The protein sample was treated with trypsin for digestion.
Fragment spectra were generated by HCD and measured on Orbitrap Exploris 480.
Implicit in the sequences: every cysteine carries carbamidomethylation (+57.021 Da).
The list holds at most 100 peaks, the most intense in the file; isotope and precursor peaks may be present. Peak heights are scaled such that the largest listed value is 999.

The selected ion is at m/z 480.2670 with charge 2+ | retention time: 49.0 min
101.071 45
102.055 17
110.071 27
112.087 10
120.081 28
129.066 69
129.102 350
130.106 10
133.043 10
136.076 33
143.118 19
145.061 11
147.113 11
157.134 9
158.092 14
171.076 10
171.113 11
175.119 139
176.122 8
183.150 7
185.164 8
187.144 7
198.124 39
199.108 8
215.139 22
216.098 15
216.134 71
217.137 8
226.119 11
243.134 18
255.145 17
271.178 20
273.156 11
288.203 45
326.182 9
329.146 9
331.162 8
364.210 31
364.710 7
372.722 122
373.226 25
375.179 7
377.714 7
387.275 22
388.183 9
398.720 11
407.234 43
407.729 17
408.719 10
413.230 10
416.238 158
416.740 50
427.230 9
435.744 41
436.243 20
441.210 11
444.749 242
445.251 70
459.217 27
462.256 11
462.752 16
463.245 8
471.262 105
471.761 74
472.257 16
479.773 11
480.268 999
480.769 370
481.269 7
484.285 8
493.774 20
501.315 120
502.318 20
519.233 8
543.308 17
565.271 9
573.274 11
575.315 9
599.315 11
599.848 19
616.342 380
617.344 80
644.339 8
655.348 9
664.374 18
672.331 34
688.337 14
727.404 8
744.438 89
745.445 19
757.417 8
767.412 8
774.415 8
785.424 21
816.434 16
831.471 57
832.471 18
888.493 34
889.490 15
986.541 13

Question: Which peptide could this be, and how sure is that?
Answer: AGSKDNVIR
Certainty: firm, 99%
Other contenders: none close

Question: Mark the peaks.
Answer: 175.119 is y1, 288.203 is y2, 387.275 is y3, 501.315 is y4, 616.342 is y5, 744.438 is y6, 372.722 is y6²⁺, 831.471 is y7, 416.238 is y7²⁺, 888.493 is y8, 444.749 is y8²⁺, 129.066 is b2, 216.098 is b3, 459.217 is b5, 672.331 is b7, 785.424 is b8, 158.092 is y1-NH3, 271.178 is y2-NH3, 484.285 is y4-NH3, 599.315 is y5-NH3, 727.404 is y6-NH3, 364.210 is y6-NH3²⁺, 407.234 is y7-H2O²⁺, 407.729 is y7-NH3²⁺, 435.744 is y8-H2O²⁺, 326.182 is b4-H2O, 441.210 is b5-H2O, 767.412 is b8-H2O, 101.071 is a2, 644.339 is a7, 757.417 is a8, 471.262 is precursor-H2O²⁺, 480.268 is precursor²⁺, 145.061 is GS internal, 198.124 is SK-H2O internal, 216.134 is SK internal, 255.145 is GSK-H2O internal, 273.156 is GSK internal, 329.146 is DNV internal, 331.162 is SKD internal, 388.183 is GSKD internal, 112.087 is immonium R-NH3, 176.122 is y1 M+1, 217.137 is SK internal M+1, 364.710 is y6-NH3²⁺ M+1, 373.226 is y6²⁺ M+1, 416.740 is y7²⁺ M+1, 436.243 is y8-H2O²⁺ M+1, 445.251 is y8²⁺ M+1, 471.761 is precursor-H2O²⁺ M+1, 480.769 is precursor²⁺ M+1, 481.269 is precursor²⁺ M+2, 502.318 is y4 M+1, 617.344 is y5 M+1, 745.445 is y6 M+1, 832.471 is y7 M+1, 889.490 is y8 M+1

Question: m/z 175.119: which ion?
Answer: For m/z 175.119, the assignment is y1: the last residue (R), charge 1+.

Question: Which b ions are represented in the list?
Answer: b2, b3, b5, b7 and b8.